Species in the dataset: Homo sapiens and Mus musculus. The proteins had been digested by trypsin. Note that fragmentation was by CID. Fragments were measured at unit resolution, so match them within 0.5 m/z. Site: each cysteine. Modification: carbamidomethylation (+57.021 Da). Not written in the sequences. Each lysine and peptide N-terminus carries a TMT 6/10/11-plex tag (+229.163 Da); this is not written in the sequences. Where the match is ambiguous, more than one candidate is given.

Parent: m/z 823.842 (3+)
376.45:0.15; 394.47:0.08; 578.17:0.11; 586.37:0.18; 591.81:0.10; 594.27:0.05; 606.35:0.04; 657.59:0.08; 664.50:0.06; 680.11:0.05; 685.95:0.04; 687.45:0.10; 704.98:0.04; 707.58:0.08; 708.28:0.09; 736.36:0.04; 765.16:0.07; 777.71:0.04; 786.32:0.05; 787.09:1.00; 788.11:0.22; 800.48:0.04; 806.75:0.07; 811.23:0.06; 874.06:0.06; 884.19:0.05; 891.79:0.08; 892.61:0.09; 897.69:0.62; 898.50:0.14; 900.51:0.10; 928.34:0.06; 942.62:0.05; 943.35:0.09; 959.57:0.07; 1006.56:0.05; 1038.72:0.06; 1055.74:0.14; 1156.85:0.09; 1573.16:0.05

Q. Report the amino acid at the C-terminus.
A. K = lysine.

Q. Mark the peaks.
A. {"y1": 376.45, "b3^2": 394.47, "y3": 586.37, "b7^2": 591.81, "b8^2": 657.59, "y4": 687.45, "b9^2 or y11^2": 708.28, "b10^2": 736.36, "b11^2": 787.09, "y5": 800.48, "b13^2": 891.79, "y6": 897.69, "y6 13C": 898.50, "b4": 900.51, "y8": 1055.74, "y9": 1156.85, "b11": 1573.16}

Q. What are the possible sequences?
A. KISLPGQMTGTPITPLK
Certainty: 99%